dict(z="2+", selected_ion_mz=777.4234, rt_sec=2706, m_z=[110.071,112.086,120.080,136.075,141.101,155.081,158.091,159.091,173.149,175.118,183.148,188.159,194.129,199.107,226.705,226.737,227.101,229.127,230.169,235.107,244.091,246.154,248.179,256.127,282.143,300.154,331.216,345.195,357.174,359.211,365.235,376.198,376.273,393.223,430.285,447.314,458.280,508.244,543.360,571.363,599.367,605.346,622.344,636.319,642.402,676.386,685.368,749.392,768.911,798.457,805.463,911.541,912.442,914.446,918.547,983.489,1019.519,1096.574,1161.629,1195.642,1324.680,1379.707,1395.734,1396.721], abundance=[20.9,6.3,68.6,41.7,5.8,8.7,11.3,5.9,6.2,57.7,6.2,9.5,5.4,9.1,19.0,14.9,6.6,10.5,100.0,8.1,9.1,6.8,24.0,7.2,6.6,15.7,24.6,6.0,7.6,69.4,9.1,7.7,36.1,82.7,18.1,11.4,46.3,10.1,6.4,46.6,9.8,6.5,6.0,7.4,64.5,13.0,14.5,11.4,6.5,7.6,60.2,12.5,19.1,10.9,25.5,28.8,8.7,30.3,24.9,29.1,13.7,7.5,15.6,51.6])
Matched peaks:
175.118  y1 +R
246.154  y2 +A
393.223  y3 +F
508.244  y4 +D
749.392  y6 +IQ
983.489  y8 +AY
1096.574  y9 +L
1195.642  y10 +V
359.211  b1 +[+229.1629]-E
458.280  b2 +V
571.363  b3 +L
642.402  b4 +A
805.463  b5 +Y
918.547  b6 +I
1161.629  b8 +QD
158.091  y1-NH3
229.127  y2-NH3
376.198  y3-NH3
331.216  a1
430.285  a2
768.911  precursor-NH3^2
235.107  internal AY
244.091  internal QD
357.174  internal IQD
112.086  R-NH3 immonium
120.080  F immonium
136.075  Y immonium
230.169  tag ion
Plausible peptides:
- [+229.1629]-EVLAYIQDFAR (prob. 0.65)
- [+229.1629]-EVLAYLQDFAR (prob. 0.30)
I/L variants: identical fragment masses.
Precursor neutral mass: 1552.832 Da

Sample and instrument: Taxonomy: Arabidopsis thaliana. Experimental condition: material: whole seedlings. The sample was digested using trypsin. Spectra from Q Exactive, fragmentation method HCD.